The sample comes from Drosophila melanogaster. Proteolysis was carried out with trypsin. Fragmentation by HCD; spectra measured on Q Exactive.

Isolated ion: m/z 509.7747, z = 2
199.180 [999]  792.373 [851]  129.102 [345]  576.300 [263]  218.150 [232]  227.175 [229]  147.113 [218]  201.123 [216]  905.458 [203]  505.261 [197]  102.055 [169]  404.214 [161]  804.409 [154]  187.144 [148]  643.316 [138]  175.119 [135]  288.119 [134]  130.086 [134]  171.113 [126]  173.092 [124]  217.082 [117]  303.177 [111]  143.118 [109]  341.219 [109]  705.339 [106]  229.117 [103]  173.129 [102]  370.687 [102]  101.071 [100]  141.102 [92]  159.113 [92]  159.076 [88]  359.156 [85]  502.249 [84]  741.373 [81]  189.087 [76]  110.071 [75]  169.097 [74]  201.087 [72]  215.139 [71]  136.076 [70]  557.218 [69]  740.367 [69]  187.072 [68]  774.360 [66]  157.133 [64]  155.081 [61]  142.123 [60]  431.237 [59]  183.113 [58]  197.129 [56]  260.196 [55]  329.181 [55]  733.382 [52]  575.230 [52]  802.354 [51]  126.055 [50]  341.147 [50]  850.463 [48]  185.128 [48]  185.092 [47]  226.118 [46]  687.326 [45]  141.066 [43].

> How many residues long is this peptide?
It has 10 residues.

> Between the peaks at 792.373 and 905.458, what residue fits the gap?
Between the peaks lies a gap of 113.085, matching leucine or isoleucine (L/I), for which the residue mass is 113.084.

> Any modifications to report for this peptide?
No, none to report.

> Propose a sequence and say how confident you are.
LLSEATGEAK (0.99)

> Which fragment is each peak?
mz,ion
102.055,immonium E
129.102,y1-H2O
130.086,y1-NH3
141.066,internal-TG-H2O
147.113,y1
155.081,internal-AT-H2O
159.076,internal-TG
173.092,internal-AT
187.072,internal-GE
189.087,internal-SE-CO
199.180,a2
201.087,internal-EA
201.123,y2-NH3
217.082,internal-SE
218.150,y2
227.175,b2
288.119,internal-SEA
329.181,y3-H2O
359.156,internal-EATG
404.214,y4
505.261,y5
576.300,y6
687.326,y7-H2O
705.339,y7
774.360,y8-H2O
792.373,y8
905.458,y9

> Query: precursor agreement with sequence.
The calculated m/z comes out at 509.7744, for an error of +0.6 ppm.